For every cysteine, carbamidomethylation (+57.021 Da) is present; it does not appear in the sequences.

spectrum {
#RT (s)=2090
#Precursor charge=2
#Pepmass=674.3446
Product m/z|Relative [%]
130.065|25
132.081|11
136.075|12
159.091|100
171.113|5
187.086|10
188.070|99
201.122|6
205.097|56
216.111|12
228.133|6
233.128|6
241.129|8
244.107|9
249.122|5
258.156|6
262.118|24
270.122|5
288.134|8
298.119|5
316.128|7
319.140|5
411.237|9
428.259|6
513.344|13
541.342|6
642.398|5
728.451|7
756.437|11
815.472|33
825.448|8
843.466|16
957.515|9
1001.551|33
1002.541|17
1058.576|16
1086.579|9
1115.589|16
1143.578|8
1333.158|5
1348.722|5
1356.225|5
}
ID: TRLGITNSWGGW [99%]
Mods: none; Formula: C61H90N18O17; Precursor mass error: +1.1 ppm; Intensity explained: 55%; Bonds covered: 9 of 11; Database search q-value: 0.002; Observed mass: 1346.675 Da
Annotated peaks:
159.091  W immonium
171.113  int LG
187.086  y1-H2O
205.097  y1
241.129  b2-NH3
244.107  y2-H2O
258.156  b2
262.118  y2
319.140  y3
411.237  b4-NH3
428.259  b4
541.342  b5
642.398  b6
756.437  b7
815.472  a8
825.448  b8-H2O
843.466  b8
1058.576  a10
1086.579  b10
1115.589  a11
1143.578  b11

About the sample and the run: In terms of species, the sample is from Medicago x varia. Undigested sample; no protease applied.